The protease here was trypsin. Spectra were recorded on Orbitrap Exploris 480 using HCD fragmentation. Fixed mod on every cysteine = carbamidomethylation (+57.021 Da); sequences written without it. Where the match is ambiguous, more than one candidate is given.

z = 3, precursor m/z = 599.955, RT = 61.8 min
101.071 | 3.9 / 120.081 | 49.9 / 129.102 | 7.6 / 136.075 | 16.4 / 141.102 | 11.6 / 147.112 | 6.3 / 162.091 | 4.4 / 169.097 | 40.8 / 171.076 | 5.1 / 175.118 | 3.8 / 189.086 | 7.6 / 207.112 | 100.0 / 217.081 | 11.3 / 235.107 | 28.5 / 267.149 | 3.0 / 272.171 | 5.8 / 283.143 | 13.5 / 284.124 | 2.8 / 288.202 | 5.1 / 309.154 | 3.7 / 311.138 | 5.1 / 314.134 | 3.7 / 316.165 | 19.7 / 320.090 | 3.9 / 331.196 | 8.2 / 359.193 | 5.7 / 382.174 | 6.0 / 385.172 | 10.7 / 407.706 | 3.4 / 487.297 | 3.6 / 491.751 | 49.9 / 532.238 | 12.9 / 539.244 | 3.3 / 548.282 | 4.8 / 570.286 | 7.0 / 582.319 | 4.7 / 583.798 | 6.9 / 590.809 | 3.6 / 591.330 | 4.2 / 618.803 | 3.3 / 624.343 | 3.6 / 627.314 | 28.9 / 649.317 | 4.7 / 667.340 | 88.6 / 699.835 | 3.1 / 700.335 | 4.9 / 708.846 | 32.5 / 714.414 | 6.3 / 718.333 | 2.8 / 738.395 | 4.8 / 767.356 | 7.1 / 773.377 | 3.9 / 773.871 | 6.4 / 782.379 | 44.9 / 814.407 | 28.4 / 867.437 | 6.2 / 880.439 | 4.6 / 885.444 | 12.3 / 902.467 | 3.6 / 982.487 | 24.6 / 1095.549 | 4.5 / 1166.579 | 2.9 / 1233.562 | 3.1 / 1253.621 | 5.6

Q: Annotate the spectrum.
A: [(147.112, "y1 +K"), (331.196, "y3 +PS"), (487.297, "y4 +R"), (738.395, "y6 +NH"), (867.437, "y7 +E"), (1095.549, "y9 +LD"), (548.282, "y9^2"), (1166.579, "y10 +A"), (583.798, "y10^2"), (1253.621, "y11 +S"), (627.314, "y11^2"), (708.846, "y12^2 +Y"), (782.379, "y13^2 +F"), (235.107, "b2 +SF"), (382.174, "b3 +F"), (129.102, "y1-H2O"), (618.803, "y11-NH3^2"), (699.835, "y12-H2O^2"), (700.335, "y12-NH3^2"), (773.377, "y13-H2O^2"), (207.112, "a2"), (283.143, "int(FY-CO)"), (311.138, "int(FY)"), (120.081, "immonium F"), (136.075, "immonium Y"), (773.871, "y13-H2O^2+i")]

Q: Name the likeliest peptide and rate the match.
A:
1) SFFYSALDENHRPSK, confident
Likely also present: TDPAFPPNPDK (2+), giving b2 217.081, b3 314.134, y3 359.193, b4 385.172, b5 532.238, y5 570.286, y6 667.340, y7 814.407, y8 885.444